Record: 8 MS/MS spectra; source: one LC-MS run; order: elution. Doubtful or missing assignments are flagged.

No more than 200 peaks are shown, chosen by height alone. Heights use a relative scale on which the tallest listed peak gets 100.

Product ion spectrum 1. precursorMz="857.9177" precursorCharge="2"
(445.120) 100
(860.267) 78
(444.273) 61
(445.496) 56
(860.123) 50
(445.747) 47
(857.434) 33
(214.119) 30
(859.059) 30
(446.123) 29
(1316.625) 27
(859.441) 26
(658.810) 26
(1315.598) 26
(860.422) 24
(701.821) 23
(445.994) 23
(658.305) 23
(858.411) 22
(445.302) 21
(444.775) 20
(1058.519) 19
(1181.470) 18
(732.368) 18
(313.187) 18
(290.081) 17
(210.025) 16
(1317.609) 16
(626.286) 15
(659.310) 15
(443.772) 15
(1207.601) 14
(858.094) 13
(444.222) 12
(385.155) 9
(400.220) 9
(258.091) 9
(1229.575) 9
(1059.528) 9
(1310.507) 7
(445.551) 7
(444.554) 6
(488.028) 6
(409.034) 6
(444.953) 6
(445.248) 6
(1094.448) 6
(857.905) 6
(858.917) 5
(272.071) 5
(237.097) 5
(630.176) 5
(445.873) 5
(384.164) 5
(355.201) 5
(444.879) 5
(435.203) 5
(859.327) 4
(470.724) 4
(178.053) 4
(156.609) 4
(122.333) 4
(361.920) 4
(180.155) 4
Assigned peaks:
* 732.368 = y6
* 860.422 = y7
* 1058.519 = y9
* 1315.598 = y11
* 658.305 = y11(2+)
* 701.821 = y12(2+)
* 214.119 = b2
* 313.187 = b3
* 400.220 = b4
* 857.905 = prec(2+)
* 658.810 = y11(2+) isotope
* 659.310 = y11(2+) 2nd isotope
* 1059.528 = y9 isotope
Top hit: VNVSPC(+57.02)PTQPC(+57.02)QLSK, probability 0.85
Share of listed intensity explained: 21%; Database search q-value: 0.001; Measured neutral mass: 1713.821 Da

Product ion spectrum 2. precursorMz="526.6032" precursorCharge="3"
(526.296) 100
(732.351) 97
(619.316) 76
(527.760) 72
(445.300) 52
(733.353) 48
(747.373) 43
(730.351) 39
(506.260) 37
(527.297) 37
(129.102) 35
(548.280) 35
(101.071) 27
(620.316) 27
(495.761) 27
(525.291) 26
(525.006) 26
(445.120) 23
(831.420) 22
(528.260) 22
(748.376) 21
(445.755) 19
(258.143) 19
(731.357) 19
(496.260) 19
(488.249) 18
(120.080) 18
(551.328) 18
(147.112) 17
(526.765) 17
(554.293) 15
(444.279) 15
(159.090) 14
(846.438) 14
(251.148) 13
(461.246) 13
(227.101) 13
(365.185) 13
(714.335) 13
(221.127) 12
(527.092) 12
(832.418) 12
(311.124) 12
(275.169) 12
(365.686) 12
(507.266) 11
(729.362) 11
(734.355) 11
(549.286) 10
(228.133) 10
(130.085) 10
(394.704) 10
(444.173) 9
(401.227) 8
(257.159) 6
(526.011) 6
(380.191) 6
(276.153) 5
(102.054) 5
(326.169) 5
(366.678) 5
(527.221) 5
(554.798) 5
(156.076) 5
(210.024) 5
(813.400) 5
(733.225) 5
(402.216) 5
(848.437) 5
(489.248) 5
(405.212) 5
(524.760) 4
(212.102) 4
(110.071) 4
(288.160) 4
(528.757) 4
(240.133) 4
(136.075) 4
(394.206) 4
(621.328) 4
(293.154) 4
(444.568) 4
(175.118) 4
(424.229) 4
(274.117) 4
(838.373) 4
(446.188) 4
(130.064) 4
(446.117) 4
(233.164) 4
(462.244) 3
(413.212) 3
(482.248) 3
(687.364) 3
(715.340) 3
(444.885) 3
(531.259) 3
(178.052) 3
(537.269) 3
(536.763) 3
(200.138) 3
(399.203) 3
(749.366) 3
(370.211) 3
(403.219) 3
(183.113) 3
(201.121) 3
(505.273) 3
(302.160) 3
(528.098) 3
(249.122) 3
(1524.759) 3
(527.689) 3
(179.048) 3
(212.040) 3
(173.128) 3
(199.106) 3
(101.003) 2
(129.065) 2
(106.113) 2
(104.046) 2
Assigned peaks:
* 147.112 = y1
* 275.169 = y2
* 461.246 = y3
* 548.280 = y4
* 619.316 = y5
* 747.373 = y6
* 846.438 = y7
* 488.249 = y8(2+)
* 258.143 = b2
* 405.212 = b3
* 506.260 = b4
* 302.160 = b5(2+)
* 732.351 = b6
* 366.678 = b6(2+)
* 831.420 = b7
* 129.102 = y1-H2O
* 130.085 = y1-NH3
* 257.159 = y2-H2O
* 531.259 = y4-NH3
* 729.362 = y6-H2O
* 730.351 = y6-NH3
* 365.185 = y6-H2O(2+)
* 240.133 = b2-H2O
* 293.154 = b5-H2O(2+)
* 714.335 = b6-H2O
* 199.106 = int TP
* 200.138 = int VQ-CO
* 221.127 = int FT-CO
* 227.101 = int PE
* 228.133 = int VQ
* 249.122 = int FT
* 274.117 = int SW
* 326.169 = int PEV
* 101.071 = imm(Q)
* 102.054 = imm(E)
* 120.080 = imm(F)
* 159.090 = imm(W)
* 365.686 = y6-H2O(2+) isotope
* 507.266 = b4 isotope
* 549.286 = y4 isotope
* 620.316 = y5 isotope
* 715.340 = b6-H2O isotope
* 731.357 = y6-NH3 isotope
* 733.353 = b6 isotope
* 734.355 = b6 2nd isotope
* 748.376 = y6 isotope
* 832.418 = b7 isotope
Top hit: KEFTPEVQASWQK, probability 0.99
Share of listed intensity explained: 53%; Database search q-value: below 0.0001; Measured neutral mass: 1576.788 Da

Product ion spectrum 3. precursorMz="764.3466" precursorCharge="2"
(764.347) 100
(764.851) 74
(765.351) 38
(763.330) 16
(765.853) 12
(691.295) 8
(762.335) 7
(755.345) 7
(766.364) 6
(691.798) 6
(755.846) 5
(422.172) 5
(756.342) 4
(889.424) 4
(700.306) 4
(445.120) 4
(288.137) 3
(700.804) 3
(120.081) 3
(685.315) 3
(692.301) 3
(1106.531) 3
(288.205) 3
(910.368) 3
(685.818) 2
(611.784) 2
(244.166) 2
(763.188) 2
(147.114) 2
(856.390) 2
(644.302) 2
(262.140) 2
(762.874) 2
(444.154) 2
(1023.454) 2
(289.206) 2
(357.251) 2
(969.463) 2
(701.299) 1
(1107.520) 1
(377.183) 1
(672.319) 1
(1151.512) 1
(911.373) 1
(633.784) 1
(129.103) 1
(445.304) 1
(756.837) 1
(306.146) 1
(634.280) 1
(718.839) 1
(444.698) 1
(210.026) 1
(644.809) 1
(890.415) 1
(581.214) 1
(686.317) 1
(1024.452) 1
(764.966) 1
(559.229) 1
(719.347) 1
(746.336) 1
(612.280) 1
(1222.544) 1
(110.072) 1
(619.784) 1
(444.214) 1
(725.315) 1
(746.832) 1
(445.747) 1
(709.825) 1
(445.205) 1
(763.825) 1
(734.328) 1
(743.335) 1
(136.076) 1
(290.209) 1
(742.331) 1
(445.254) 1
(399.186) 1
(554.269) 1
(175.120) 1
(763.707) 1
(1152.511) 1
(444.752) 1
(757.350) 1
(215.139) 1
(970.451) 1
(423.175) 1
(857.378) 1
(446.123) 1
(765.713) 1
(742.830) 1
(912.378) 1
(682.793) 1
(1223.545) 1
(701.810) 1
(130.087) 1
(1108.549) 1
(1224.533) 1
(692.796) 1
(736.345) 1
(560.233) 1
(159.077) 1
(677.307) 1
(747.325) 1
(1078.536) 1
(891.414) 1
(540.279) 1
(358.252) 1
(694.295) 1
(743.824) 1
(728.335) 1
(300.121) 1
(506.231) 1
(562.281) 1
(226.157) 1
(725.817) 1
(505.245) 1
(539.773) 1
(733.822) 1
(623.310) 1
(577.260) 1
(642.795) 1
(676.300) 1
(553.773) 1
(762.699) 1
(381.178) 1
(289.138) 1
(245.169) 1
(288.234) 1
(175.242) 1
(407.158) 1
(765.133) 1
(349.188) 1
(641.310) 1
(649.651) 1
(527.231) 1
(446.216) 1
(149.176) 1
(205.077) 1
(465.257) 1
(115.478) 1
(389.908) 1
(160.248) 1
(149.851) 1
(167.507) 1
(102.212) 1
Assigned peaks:
* 147.114 = y1
* 262.140 = y2
* 422.172 = y3
* 559.229 = y4
* 672.319 = y5
* 910.368 = y7
* 1023.454 = y8
* 1151.512 = y9
* 1222.544 = y10
* 611.784 = y10(2+)
* 685.315 = y11(2+)
* 159.077 = b2
* 306.146 = b3
* 377.183 = b4
* 505.245 = b5
* 856.390 = b8
* 969.463 = b9
* 1106.531 = b10
* 553.773 = b10(2+)
* 633.784 = b11(2+)
* 691.295 = b12(2+)
* 129.103 = y1-H2O
* 130.087 = y1-NH3
* 676.300 = y11-H2O(2+)
* 288.137 = b3-H2O
* 682.793 = b12-NH3(2+)
* 349.188 = a4
* 1078.536 = a10
* 755.345 = prec-H2O(2+)
* 764.347 = prec(2+)
* 110.072 = imm(H)
* 120.081 = imm(F)
* 289.138 = b3-H2O isotope
* 423.175 = y3 isotope
* 560.233 = y4 isotope
* 612.280 = y10(2+) isotope
* 634.280 = b11(2+) isotope
* 685.818 = y11(2+) isotope
* 686.317 = y11(2+) 2nd isotope
* 691.798 = b12(2+) isotope
* 692.301 = b12(2+) 2nd isotope
* 692.796 = b12(2+) 3rd isotope
* 755.846 = prec-H2O(2+) isotope
* 756.342 = prec-H2O(2+) 2nd isotope
* 756.837 = prec-H2O(2+) 3rd isotope
* 764.851 = prec(2+) isotope
* 765.351 = prec(2+) 2nd isotope
* 765.853 = prec(2+) 3rd isotope
* 911.373 = y7 isotope
* 912.378 = y7 2nd isotope
* 1024.452 = y8 isotope
* 1152.511 = y9 isotope
* 1223.545 = y10 isotope
Top hit: GTFAQLSELHC(+57.02)DK plus a sodium ion in place of a proton (+21.982 Da), site not determined, probability 0.90
Measured neutral mass: 1526.679 Da

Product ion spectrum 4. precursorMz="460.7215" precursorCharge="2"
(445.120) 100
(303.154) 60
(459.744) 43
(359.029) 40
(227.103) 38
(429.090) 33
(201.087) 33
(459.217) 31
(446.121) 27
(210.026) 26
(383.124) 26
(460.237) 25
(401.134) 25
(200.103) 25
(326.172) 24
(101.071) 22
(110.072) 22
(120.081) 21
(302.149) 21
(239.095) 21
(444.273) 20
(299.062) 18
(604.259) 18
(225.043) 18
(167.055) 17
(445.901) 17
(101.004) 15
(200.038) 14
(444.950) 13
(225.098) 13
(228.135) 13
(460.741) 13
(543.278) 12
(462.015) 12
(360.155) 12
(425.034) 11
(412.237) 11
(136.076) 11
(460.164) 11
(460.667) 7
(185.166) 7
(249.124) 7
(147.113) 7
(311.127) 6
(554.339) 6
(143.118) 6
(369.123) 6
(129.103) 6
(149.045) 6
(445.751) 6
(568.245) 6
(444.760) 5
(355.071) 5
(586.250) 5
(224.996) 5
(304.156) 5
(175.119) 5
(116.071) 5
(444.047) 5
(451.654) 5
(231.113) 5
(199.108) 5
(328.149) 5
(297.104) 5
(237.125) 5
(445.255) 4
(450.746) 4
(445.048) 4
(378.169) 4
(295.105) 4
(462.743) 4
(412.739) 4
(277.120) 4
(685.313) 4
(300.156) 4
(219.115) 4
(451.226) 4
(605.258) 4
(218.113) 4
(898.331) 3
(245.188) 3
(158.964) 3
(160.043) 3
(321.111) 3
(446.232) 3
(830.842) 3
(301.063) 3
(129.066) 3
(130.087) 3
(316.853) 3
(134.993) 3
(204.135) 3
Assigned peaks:
* 218.113 = y2
* 446.232 = y4
* 543.278 = y5
* 277.120 = b2
* 378.169 = b3
* 604.259 = b5
* 200.103 = y2-H2O
* 201.087 = y2-NH3
* 300.156 = y3-NH3
* 360.155 = b3-H2O
* 586.250 = b5-H2O
* 685.313 = b6-H2O
* 249.124 = a2
* 101.071 = imm(Q)
* 120.081 = imm(F)
* 605.258 = b5 isotope
Top hit: EFTPEVQA, probability 0.75
Measured neutral mass: 919.428 Da

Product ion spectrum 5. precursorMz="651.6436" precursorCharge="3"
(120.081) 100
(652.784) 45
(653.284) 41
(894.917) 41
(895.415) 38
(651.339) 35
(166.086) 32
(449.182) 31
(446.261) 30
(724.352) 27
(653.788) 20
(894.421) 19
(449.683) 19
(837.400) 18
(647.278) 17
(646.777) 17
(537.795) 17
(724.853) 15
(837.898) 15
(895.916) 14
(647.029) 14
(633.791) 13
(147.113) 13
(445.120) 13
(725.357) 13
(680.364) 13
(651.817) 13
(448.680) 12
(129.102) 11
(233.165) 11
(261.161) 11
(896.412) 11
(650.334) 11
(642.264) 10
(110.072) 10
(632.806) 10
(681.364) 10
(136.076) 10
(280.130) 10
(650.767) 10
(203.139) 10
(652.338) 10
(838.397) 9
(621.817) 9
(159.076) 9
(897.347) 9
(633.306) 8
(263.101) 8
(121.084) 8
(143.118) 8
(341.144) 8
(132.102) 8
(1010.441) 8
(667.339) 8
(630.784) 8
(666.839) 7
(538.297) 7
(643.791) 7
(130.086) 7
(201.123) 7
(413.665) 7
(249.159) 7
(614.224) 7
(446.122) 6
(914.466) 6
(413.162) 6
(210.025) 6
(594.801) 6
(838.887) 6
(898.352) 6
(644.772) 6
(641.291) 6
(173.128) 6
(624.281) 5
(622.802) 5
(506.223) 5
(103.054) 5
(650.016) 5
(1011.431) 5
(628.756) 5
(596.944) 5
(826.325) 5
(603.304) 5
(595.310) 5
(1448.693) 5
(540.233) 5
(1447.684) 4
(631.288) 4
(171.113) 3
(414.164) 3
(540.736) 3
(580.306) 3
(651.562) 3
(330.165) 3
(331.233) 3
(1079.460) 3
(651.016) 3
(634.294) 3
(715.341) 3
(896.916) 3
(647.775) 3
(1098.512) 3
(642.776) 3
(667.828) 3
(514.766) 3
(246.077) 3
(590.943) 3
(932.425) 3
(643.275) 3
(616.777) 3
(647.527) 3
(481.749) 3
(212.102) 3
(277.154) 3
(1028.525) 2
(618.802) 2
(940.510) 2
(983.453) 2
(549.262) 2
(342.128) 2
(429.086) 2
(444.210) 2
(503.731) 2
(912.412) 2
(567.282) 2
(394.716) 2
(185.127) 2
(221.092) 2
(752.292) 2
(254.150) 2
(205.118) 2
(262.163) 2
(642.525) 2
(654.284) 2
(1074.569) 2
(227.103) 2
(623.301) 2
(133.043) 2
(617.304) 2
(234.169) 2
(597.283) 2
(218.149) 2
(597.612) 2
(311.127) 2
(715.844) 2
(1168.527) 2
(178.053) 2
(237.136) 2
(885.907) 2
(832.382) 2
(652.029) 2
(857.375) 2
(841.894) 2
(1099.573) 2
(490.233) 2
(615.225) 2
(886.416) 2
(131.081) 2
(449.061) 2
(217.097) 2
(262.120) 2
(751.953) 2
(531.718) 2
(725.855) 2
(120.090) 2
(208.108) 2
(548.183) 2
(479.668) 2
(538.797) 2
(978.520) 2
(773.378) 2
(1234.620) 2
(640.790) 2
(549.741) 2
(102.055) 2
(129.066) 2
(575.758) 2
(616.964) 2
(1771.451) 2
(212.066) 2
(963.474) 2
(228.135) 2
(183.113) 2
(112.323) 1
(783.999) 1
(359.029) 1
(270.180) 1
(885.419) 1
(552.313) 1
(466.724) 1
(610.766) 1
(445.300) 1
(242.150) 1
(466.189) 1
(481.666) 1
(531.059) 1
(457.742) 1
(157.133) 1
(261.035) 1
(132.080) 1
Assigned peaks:
* 166.086 = y1
* 280.130 = y2
* 506.223 = y4
* 857.375 = y7
* 201.123 = b2
* 330.165 = b3
* 580.306 = b5
* 983.453 = b8
* 617.304 = b10(2+)
* 666.839 = b11(2+)
* 1447.684 = b12
* 724.352 = b12(2+)
* 837.400 = b14(2+)
* 894.421 = b15(2+)
* 262.120 = y2-H2O
* 263.101 = y2-NH3
* 183.113 = b2-H2O
* 715.341 = b12-H2O(2+)
* 885.419 = b15-H2O(2+)
* 885.907 = b15-NH3(2+)
* 173.128 = a2
* 552.313 = a5
* 341.144 = int PEN
* 342.128 = int DPE
* 102.055 = imm(E)
* 110.072 = imm(H)
* 120.081 = imm(F)
* 133.043 = imm(C(cam))
* 121.084 = imm(F) isotope
* 667.339 = b11(2+) isotope
* 715.844 = b12-H2O(2+) isotope
* 724.853 = b12(2+) isotope
* 725.357 = b12(2+) 2nd isotope
* 725.855 = b12(2+) 3rd isotope
* 837.898 = b14(2+) isotope
* 838.397 = b14(2+) 2nd isotope
* 886.416 = b15-NH3(2+) isotope
* 1448.693 = b12 isotope
Top hit: LSELHC(+57.02)DKLHVDPENF, probability 0.99
Share of listed intensity explained: 27%; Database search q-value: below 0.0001; Measured neutral mass: 1951.909 Da

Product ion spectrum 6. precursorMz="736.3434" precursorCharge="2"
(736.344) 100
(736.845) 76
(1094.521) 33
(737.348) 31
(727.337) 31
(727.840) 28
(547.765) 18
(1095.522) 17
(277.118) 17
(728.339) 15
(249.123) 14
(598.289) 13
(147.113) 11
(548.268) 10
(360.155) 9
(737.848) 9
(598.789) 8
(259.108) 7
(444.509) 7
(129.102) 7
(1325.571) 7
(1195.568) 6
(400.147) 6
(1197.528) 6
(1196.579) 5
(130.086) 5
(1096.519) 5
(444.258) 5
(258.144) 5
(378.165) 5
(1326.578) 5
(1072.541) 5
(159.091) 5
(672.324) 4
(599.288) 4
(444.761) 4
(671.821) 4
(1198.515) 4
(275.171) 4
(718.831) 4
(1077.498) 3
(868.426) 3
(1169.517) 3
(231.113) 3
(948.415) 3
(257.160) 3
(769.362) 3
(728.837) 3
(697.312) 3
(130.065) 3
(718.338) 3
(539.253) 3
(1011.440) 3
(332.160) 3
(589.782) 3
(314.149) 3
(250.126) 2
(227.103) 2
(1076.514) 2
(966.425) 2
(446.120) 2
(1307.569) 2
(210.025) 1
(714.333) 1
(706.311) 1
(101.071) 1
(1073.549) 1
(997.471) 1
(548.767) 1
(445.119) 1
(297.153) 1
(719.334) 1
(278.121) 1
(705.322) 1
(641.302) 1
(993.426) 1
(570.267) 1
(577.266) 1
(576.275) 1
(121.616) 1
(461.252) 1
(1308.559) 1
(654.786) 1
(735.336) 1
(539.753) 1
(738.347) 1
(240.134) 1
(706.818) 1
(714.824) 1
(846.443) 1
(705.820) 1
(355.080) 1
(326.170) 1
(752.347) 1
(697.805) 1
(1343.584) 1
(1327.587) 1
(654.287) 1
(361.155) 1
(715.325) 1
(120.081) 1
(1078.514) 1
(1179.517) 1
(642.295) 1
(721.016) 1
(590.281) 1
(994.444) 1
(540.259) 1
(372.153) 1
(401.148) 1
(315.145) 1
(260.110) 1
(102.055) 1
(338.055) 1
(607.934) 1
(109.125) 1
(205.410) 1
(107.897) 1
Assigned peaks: no assignments
Top hit: none found
Measured neutral mass: 1470.672 Da

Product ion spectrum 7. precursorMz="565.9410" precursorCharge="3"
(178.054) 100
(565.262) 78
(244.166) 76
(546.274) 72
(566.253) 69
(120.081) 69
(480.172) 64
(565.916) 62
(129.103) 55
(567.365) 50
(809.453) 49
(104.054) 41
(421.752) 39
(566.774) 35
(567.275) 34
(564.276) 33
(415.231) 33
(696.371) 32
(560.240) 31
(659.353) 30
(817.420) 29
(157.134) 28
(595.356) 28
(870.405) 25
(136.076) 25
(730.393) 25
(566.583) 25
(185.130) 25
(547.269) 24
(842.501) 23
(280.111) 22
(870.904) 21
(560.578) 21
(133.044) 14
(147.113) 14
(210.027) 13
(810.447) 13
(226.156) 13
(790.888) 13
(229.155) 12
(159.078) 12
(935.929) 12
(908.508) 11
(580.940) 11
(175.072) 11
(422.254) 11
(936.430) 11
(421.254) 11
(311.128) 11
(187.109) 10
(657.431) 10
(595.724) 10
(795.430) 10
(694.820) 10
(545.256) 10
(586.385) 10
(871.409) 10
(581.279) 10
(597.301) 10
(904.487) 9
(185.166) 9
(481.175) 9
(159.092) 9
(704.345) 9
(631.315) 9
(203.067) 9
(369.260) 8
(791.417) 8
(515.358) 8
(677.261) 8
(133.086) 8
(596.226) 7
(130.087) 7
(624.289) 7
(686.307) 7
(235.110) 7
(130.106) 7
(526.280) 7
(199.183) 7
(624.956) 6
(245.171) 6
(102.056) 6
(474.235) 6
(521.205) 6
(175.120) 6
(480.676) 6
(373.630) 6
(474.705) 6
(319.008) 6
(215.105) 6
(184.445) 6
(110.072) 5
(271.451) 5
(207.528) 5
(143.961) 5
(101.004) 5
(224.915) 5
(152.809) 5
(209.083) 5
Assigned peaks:
* 147.113 = y1
* 244.166 = y2
* 415.231 = y4
* 546.274 = y5
* 659.353 = y6
* 730.393 = y7
* 817.420 = y8
* 790.888 = y16(2+)
* 203.067 = b2
* 521.205 = b5
* 129.103 = y1-H2O
* 130.087 = y1-NH3
* 226.156 = y2-H2O
* 175.072 = a2
* 104.054 = imm(M)
* 120.081 = imm(F)
* 130.106 = y1-H2O isotope
* 245.171 = y2 isotope
Top hit: DSFGNLSSASAIMGNPK, probability 0.99
Share of listed intensity explained: 27%; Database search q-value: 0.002; Measured neutral mass: 1694.801 Da

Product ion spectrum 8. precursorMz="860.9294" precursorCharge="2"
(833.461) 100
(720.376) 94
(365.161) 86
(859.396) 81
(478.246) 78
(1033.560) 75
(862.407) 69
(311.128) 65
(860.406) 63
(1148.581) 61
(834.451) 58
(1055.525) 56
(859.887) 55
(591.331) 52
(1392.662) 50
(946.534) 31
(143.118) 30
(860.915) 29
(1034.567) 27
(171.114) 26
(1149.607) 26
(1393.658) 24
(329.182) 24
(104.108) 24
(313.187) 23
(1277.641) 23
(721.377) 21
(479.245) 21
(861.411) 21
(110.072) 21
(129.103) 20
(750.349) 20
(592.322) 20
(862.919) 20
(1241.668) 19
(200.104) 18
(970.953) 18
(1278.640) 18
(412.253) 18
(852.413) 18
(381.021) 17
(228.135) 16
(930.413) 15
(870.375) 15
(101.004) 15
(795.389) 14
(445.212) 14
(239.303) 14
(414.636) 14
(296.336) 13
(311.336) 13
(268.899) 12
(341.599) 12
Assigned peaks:
* 365.161 = y3
* 478.246 = y4
* 591.331 = y5
* 720.376 = y6
* 833.461 = y7
* 946.534 = y8
* 1033.560 = y9
* 1148.581 = y10
* 1277.641 = y11
* 1392.662 = y12
* 171.114 = b2
* 228.135 = b3
* 329.182 = b4
* 870.375 = b9-H2O
* 143.118 = a2
* 852.413 = prec-NH3(2+)
* 479.245 = y4 isotope
* 721.377 = y6 isotope
* 1034.567 = y9 isotope
* 1278.640 = y11 isotope
* 1393.658 = y12 isotope
Top hit: GLGTDEDSLIEIICSR, probability 0.99
Share of listed intensity explained: 50%; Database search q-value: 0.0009; Measured neutral mass: 1719.844 Da

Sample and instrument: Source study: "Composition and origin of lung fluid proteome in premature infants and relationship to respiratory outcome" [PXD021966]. The sample analysed here came from Homo sapiens. Global proteomics of tracheal aspirate and plasma from intubated extremely premature infants with lung injury, to find the composition and origin of lung fluid proteins and candidate biomarkers of later respiratory outcome. This deposit contains tracheal aspirate and plasma runs from different infants. The sample: material: tracheal aspirate; clinical group: intubated premature infant with lung injury. The proteins underwent trypsin digestion. For these measurements the instrument was Q Exactive and fragmentation was done by HCD.